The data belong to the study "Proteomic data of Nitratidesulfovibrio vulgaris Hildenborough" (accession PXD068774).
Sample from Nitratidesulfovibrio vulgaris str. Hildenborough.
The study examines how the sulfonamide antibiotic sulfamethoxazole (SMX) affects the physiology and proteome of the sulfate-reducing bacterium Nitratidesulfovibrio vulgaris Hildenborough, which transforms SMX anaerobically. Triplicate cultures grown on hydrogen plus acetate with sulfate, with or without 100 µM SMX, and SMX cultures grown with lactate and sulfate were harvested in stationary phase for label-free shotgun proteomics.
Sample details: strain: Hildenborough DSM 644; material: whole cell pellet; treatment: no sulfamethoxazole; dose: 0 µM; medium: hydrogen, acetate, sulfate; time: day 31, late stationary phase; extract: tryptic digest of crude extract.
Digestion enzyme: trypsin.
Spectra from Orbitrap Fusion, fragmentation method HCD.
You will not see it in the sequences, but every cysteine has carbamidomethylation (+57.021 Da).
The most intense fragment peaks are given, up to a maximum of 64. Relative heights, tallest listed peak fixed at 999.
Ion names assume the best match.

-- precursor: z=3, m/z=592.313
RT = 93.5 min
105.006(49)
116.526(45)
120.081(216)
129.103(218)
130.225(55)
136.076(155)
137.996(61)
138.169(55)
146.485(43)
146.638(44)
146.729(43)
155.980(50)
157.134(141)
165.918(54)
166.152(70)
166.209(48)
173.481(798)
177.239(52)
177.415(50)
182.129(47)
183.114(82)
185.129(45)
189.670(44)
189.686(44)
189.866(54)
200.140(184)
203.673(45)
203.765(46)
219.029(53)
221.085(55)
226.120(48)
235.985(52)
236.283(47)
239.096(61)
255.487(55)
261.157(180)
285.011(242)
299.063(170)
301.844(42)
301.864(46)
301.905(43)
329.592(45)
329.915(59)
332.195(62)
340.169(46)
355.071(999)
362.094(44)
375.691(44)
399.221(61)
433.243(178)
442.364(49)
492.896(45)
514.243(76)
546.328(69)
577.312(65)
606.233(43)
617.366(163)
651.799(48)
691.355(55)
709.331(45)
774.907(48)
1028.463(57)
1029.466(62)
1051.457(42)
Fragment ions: 261.157 y2; 332.195 y3; 433.243 y4; 546.328 y5; 617.366 y6; 129.103 y1-H2O; 340.169 b6-H2O^2; 375.691 b7-H2O^2; 1028.463 b9-NH3; 514.243 b9-H2O^2; 200.140 a2; 120.081 Imm-F; 136.076 Imm-Y; 1029.466 b9-NH3 M+1
Proposed peptide: QVFGQHAYNIAITANK
ID confidence: 90%
Mods: none; Theoretical neutral mass: 1773.9162 Da; Species: Nitratidesulfovibrio vulgaris; Precursor neutral mass: 1773.917 Da; Order not shown by the fragments: Q1-I10, N15-K16